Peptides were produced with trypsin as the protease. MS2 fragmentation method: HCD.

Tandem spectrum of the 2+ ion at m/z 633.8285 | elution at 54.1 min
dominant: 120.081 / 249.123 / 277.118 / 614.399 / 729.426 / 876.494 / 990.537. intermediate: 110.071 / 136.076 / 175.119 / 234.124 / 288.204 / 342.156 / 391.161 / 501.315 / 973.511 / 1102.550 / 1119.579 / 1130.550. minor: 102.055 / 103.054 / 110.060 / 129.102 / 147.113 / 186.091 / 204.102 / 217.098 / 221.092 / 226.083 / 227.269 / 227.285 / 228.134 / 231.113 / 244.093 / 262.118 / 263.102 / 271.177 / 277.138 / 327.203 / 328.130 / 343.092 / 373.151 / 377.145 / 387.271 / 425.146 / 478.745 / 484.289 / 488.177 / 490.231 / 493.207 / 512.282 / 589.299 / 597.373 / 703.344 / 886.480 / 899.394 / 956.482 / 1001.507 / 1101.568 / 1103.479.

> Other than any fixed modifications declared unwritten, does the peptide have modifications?
No reportable modification.

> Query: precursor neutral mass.
1265.642 Da, which is the difference m/z − 1.00728 multiplied by 2.

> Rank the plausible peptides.
FENFDINVLR [99%]

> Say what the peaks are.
{"102.055": "imm(E)", "120.081": "imm(F)", "175.119": "y1", "226.083": "internal EN-H2O", "228.134": "internal IN", "234.124": "internal NF-CO", "244.093": "internal EN", "249.123": "a2", "262.118": "internal NF", "263.102": "internal FD", "271.177": "y2-NH3", "277.118": "b2", "288.204": "y2", "327.203": "internal INV", "373.151": "b3-H2O", "377.145": "internal NFD", "387.271": "y3", "391.161": "b3", "484.289": "y4-NH3", "490.231": "internal NFDI", "501.315": "y4", "597.373": "y5-NH3", "614.399": "y5", "729.426": "y6", "876.494": "y7", "973.511": "y8-NH3", "990.537": "y8", "1101.568": "y9-H2O", "1102.550": "y9-NH3", "1119.579": "y9"}

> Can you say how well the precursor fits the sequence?
Calculated m/z: 633.8275; error: +1.6 ppm.

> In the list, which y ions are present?
y1, y2, y3, y4, y5, y6, y7, y8 and y9.

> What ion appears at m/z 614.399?
The ion y5 accounts for m/z 614.399: the last 5 residues (INVLR), charge 1+.